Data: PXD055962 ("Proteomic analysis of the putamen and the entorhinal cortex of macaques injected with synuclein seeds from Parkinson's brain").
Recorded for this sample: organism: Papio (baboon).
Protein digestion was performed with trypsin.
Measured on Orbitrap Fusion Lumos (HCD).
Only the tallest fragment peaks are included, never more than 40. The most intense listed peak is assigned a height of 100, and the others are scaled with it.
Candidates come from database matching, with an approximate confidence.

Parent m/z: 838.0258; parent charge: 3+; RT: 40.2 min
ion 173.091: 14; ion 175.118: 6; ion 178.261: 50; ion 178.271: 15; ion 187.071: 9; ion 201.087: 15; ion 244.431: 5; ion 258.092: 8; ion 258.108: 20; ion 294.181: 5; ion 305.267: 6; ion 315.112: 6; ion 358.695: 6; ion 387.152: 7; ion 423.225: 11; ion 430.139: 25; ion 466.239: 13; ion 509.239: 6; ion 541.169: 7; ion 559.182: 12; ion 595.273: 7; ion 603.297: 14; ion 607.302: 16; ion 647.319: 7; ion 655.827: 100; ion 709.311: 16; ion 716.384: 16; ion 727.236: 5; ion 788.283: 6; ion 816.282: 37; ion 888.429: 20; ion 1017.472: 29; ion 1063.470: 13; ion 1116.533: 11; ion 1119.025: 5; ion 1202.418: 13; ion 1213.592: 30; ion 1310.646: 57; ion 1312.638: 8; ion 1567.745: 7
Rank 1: AEGEPC[Carbamidomethyl]GDEGAEPPVEGDIHYQR
How sure: 99%
Modifications: carbamidomethylation on C6
Theoretical neutral mass: 2511.0608 Da
Precursor mass error: -2.1 ppm
Matched intensity: 82%
Cleavages seen: 14 of 22
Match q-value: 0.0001
Neutral mass: 2511.056 Da
Assigned peaks: 175.118 is y1+; 466.239 is y3+; 603.297 is y4+; 716.384 is y5+; 358.695 is y5++; 888.429 is y7+; 1017.472 is y8+; 509.239 is y8++; 1116.533 is y9+; 1213.592 is y10+; 607.302 is y10++; 1310.646 is y11+; 655.827 is y11++; 1567.745 is y14+; 1063.470 is y19++; 201.087 is b2+; 258.108 is b3+; 387.152 is b4+; 816.282 is b8+; 1202.418 is b12+; 647.319 is y11-NH3++; 173.091 is a2+; 788.283 is a8+; 187.071 is internal-EG; 258.092 is internal-PC[Carbamidomethyl]; 294.181 is internal-PPV; 315.112 is internal-PC[Carbamidomethyl]G; 423.225 is internal-EPPV; 430.139 is internal-PC[Carbamidomethyl]GD; 559.182 is internal-PC[Carbamidomethyl]GDE; 595.273 is internal-PPVEGD